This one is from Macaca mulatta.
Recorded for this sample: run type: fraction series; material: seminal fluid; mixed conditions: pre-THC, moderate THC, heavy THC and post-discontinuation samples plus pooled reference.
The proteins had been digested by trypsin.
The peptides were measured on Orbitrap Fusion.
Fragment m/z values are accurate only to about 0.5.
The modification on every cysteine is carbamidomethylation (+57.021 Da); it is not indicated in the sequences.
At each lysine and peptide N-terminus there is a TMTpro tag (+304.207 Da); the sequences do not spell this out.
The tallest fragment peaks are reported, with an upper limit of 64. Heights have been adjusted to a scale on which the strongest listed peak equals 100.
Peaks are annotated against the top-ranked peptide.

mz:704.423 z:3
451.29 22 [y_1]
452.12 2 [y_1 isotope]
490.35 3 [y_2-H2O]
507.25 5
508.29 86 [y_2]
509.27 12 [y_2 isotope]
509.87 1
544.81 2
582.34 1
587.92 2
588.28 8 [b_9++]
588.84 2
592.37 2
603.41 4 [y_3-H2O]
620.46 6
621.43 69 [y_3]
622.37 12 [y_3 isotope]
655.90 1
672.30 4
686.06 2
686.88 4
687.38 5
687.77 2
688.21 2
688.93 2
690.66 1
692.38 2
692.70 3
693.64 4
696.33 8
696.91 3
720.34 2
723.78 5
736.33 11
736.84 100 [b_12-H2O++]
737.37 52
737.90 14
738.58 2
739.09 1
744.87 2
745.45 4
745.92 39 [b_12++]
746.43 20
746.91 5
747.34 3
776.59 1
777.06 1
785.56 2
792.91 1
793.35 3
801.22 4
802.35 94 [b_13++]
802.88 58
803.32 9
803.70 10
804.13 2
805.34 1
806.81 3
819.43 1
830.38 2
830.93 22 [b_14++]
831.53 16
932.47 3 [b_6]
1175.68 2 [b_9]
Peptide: VGQMVLSGVDTVLGK
Estimated probability: 99%
Also possible: none
Modified residues: only the fixed ones | Molecular formula: C81[13C]14H165N19[15N]4O27S | Calculated mass: 2110.2317 Da | Explained intensity: 61% | Bonds covered: 5 of 14 | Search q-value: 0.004 | Residues whose order the peaks leave open: V1-L6, S7-V9, D10-V12